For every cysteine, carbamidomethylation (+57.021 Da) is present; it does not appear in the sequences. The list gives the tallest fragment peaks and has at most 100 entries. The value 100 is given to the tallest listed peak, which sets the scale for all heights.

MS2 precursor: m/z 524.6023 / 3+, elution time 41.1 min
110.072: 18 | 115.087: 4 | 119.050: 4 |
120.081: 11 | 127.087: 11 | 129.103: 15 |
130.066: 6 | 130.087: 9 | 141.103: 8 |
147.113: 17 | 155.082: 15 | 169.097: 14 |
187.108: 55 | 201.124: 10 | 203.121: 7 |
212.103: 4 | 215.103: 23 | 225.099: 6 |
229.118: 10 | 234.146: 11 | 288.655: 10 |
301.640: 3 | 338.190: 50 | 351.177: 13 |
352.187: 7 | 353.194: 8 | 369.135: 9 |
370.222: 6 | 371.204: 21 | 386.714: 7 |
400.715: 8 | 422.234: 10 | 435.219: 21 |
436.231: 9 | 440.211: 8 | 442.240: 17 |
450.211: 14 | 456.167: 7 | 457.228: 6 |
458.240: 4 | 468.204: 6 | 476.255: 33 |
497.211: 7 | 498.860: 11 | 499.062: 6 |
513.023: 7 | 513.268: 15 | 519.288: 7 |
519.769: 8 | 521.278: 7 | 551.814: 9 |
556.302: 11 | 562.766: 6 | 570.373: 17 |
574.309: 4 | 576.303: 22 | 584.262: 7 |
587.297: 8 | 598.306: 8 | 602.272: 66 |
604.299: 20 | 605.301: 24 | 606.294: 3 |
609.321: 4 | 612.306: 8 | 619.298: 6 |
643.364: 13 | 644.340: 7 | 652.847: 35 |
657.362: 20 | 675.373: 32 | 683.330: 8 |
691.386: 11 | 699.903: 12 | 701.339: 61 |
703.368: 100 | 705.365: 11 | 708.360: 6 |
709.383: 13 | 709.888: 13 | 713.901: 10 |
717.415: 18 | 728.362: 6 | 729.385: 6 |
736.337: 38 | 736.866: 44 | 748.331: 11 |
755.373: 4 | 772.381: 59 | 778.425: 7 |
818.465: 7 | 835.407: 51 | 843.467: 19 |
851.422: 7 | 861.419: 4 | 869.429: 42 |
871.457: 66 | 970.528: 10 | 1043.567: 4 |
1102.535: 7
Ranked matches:
* VGGRWFPAVCAHSK, probability 99%
Modified residues: only the fixed ones; Elemental formula: C71H106N22O17S; Mass error: +1.5 ppm; Intensity explained: 50%; Protein: Double-stranded RNA-specific adenosine deaminase (ADAR, P55265); Residues: 764-777; Species: Homo sapiens; Measured neutral mass: 1570.785 Da
Assignments:
110.072  imm(H)
120.081  imm(F)
129.103  a2
130.087  y1-NH3
141.103  internal PA-CO
147.113  y1
169.097  internal PA
225.099  internal HS
234.146  y2
301.640  y5++
351.177  y6++
352.187  b6++
353.194  b4-NH3
369.135  internal CAH
370.222  b4
371.204  y3
400.715  b7++
435.219  y8++
436.231  b8++
442.240  y4
456.167  internal CAHS
457.228  internal GGRW
468.204  internal VCAH
556.302  b5
584.262  y5-H2O
602.272  y5
675.373  a6
683.330  y6-H2O
701.339  y6
703.368  b6
708.360  y12++
728.362  y13-NH3++
736.866  y13++
772.381  y7
843.467  a8
851.422  y8-H2O
869.429  y8
871.457  b8
970.528  b9

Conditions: The origin of the sample is Homo sapiens. Recorded for this sample: strain: U2OS; treatment: hydroxyurea; time: 24 h; extract: His10-SUMO-2 conjugate purification (denaturing). The proteins had been digested by trypsin. The technique used to fragment the peptides was HCD.